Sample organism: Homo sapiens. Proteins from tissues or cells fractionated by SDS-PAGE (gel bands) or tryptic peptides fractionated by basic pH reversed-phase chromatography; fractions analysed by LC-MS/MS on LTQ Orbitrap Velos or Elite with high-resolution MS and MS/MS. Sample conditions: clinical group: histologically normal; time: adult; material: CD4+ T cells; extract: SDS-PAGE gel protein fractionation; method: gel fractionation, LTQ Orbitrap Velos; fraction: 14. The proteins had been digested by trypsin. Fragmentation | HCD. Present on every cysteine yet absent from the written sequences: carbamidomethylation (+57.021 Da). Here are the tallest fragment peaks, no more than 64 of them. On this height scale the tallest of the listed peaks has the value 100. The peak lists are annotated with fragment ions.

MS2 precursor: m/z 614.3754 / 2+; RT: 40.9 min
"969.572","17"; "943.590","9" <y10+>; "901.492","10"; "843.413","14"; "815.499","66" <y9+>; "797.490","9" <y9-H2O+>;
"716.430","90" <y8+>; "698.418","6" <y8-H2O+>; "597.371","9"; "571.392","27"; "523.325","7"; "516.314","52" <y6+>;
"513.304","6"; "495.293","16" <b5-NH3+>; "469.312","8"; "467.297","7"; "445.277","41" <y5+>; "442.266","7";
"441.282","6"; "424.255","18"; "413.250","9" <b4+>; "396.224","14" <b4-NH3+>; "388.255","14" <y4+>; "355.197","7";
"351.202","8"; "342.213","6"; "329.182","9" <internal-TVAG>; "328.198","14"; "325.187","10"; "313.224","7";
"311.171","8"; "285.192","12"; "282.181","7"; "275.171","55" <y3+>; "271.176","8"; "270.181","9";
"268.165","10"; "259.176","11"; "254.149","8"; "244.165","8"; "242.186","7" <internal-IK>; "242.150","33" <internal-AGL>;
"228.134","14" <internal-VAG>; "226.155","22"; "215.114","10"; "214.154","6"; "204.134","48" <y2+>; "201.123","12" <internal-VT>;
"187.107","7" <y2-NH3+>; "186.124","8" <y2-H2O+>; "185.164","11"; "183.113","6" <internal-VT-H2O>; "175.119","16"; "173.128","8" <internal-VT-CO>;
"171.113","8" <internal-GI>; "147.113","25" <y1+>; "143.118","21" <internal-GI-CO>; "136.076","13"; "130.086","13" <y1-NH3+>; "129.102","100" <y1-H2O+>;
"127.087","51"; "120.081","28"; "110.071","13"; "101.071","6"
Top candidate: [Carbamyl]-AGIKVTVAGLAGK (highly likely); or AGIK[Carbamyl]VTVAGLAGK (less likely)
The doubt is over which residue is modified.
Formula: C54H98N16O16
Monoisotopic mass: 1226.7347 Da
Cleavages seen: 9 of 12
Species: Homo sapiens
Neutral mass: 1226.736 Da